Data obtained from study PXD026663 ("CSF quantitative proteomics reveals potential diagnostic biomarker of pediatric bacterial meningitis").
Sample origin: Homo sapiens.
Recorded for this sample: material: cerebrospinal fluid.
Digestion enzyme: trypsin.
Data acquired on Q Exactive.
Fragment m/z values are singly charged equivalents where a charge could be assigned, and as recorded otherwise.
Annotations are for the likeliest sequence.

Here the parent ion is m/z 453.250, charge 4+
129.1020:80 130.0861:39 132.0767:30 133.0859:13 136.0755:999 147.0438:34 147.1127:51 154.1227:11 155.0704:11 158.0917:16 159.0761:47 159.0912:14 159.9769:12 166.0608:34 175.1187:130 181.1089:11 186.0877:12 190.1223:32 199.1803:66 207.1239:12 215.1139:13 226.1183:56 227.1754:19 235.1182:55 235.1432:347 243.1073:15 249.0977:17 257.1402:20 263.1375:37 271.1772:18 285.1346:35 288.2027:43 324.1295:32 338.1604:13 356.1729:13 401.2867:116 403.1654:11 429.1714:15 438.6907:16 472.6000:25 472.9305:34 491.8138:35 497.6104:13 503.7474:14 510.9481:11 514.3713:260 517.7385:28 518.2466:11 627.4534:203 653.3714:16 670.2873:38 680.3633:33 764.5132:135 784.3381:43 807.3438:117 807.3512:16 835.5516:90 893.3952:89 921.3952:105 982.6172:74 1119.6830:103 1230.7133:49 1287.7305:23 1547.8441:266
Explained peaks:
- imm(Y), 136.0755
- y1-NH3, 158.0917
- y1, 175.1187
- internal GQ, 186.0877
- internal LL-CO, 199.1803
- internal LL, 227.1754
- a2, 235.1432
- internal GGQ, 243.1073
- internal HF-CO, 257.1402
- b2, 263.1375
- y2-NH3, 271.1772
- internal HF, 285.1346
- y2, 288.2027
- internal E[+57.0215]H, 324.1295
- internal HFA, 356.1729
- y3, 401.2867
- internal GGQE[+57.0215], 429.1714
- y8^2, 491.8138
- y12^3, 497.6104
- y4, 514.3713
- y5, 627.4534
- y10^2, 653.3714
- y6, 764.5132
- y7, 835.5516
- y8, 982.6172
- y9, 1119.6830
- y10-H2O, 1287.7305
- y13, 1547.8441
Assignment: YVGGQE[+57.0215]HFAHLLILR
Estimated probability: 55%
Close rivals: YVGGQEH[+57.0215]FAHLLILR, probability 30%
Protein match: Alpha-1-acid glycoprotein 1 (ORM1, P02763) | Species: Homo sapiens | Precursor neutral mass: 1808.971 Da